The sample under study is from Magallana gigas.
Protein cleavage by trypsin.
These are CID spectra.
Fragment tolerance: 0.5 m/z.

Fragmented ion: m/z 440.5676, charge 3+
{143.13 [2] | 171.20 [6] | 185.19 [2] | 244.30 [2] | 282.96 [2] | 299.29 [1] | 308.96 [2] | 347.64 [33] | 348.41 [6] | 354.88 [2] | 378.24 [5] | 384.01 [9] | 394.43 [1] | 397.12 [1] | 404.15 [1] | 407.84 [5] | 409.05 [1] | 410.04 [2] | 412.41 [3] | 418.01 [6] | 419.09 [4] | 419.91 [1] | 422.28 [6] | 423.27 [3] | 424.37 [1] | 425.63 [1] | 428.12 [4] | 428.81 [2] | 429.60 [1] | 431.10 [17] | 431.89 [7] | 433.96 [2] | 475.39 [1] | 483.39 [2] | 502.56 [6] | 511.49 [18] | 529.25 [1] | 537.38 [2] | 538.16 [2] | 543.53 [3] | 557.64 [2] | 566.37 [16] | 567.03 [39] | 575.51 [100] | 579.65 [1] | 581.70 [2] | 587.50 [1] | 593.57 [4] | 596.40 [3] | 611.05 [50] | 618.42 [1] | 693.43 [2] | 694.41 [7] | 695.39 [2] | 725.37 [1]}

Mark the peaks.
308.96: y5^2; 511.49: y8^2 +EM(+15.99)E; 575.51: y9^2 +Q; 384.01: y9^3; 611.05: y10^2 +A; 171.20: b2 +VA; 566.37: y9-18^2; 143.13: a2

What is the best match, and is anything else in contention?
VAQEM(+15.99)EVKIEK
Posterior probability: 0.95

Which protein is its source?
pyruvate carboxylase (CGI_10017251, K1QHI5), residues 1238 to 1248 (shared; other genes: 2).